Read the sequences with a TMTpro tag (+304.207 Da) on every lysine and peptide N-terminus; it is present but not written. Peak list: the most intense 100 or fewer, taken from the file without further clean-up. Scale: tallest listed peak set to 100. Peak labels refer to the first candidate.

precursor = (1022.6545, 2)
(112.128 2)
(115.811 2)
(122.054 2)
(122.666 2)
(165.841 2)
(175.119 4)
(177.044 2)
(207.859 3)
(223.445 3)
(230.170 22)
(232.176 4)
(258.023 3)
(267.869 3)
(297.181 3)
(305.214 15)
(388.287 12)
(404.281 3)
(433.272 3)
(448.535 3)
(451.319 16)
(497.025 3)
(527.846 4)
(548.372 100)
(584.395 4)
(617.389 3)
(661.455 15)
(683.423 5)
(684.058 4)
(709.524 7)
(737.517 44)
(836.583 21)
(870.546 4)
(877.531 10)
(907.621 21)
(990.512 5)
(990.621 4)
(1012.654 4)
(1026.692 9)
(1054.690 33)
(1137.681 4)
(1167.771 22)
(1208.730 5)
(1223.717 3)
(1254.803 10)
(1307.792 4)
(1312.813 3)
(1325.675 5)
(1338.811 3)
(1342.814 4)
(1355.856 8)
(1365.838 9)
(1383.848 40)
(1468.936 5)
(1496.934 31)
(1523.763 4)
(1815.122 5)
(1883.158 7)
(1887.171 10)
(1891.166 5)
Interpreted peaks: y1 +K 451.32; y2 +P 548.37; y3 +L 661.46; y5 +SE 877.53; y6 +I 990.62; y7 +F 1137.68; y8 +A 1208.73; y9 +V 1307.79; b1 +K 737.52; b2 +V 836.58; b3 +A 907.62; b4 +F 1054.69; b5 +I 1167.77; b5(2+) 584.40; b6 +S 1254.80; b7 +E 1383.85; b8 +L 1496.93; b7-H2O 1365.84; b7-H2O(2+) 683.42; a1 709.52; a4 1026.69; a7 1355.86; a8 1468.94; intact tag 305.21
Putative peptide: KVAFISELPK (almost certain)
Modifications: only the fixed ones
Elemental formula: C78[13C]21H165N15[15N]6O23
Monoisotopic mass: 2043.2914 Da
Precursor error: +1.5 ppm
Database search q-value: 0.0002
Protein's organism: Mus musculus
Precursor neutral mass: 2043.294 Da
Stretches of unproven order: none

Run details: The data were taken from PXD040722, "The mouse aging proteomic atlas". Origin (species): Mus musculus. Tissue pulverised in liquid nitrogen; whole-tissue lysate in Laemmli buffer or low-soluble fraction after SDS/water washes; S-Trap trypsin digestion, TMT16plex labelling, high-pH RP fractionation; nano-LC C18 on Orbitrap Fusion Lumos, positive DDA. Recorded for this sample: strain: C57BL/6J; genotype: wild type; mixed in run: ages 6, 15, 24 and 30 months. Cleavage enzyme: trypsin. The mass spectrometer was Orbitrap Fusion Lumos.